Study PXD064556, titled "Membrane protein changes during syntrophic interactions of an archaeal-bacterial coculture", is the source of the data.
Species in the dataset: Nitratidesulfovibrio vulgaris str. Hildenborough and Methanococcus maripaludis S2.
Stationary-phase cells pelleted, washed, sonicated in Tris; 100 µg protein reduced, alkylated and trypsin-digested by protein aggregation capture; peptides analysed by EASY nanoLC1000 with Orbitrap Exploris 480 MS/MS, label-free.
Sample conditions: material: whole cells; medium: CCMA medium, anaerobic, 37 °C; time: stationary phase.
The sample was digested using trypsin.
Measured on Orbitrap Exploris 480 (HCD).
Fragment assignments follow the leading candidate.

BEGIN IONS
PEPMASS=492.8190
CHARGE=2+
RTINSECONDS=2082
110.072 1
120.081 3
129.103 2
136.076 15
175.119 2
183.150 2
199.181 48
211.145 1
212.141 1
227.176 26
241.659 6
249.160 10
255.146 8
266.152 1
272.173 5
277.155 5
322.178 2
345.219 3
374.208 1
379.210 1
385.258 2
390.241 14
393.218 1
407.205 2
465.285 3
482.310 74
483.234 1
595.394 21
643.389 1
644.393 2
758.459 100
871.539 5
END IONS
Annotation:
- y1 +R, 175.119
- y2 +P, 272.173
- y3 +L, 385.258
- y4 +P, 482.310
- y4²⁺, 241.659
- y5 +L, 595.394
- y6 +Y, 758.459
- y7 +I, 871.539
- b2 +LI, 227.176
- b3 +Y, 390.241
- y2-NH3, 255.146
- y4-NH3, 465.285
- a2, 199.181
- internal-LP-CO, 183.150
- internal-LP, 211.145
- internal-IY-CO, 249.160
- internal-IY, 277.155
- internal-YLP, 374.208
- imm Y, 136.076
Top candidate: LIYLPLPR
Posterior probability: 0.99
Chemical formula: C49H81N11O10
Monoisotopic mass: 983.6168 Da
Precursor error: +6.8 ppm
Intensity explained: 94%
Backbone bonds with an ion: 7 of 7
Protein: Probable nicotinate-nucleotide adenylyltransferase (nadD, Q72AN8)
Taxon: Nitratidesulfovibrio vulgaris